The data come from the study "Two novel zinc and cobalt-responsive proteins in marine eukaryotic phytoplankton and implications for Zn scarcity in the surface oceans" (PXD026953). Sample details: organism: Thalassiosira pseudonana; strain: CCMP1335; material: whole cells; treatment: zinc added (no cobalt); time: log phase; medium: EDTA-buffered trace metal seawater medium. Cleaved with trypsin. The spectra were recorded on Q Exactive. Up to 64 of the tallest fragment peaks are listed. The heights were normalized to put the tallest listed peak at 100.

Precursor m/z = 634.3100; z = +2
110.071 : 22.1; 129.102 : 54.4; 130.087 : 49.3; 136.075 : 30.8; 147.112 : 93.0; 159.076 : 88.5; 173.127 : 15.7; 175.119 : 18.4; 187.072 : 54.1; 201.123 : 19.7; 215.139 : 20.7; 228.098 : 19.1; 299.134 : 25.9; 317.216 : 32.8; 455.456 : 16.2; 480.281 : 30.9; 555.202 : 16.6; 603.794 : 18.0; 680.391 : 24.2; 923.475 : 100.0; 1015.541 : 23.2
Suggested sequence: ADGTGGESIYGIK (high, 99%)
Matched intensity: 77%
Cleavages seen: 6 of 12
Residues the ladder does not order: A1-D2, G3-T4, G5-E7, S8-I9, G11-I12
Peak assignments: {"y1-H2O": 129.102, "y1-NH3": 130.087, "immonium Y": 136.075, "y1": 147.112, "a2": 159.076, "int(SI-CO)": 173.127, "b2": 187.072, "int(SI)": 201.123, "y3": 317.216, "y4": 480.281, "y6": 680.391, "y9": 923.475}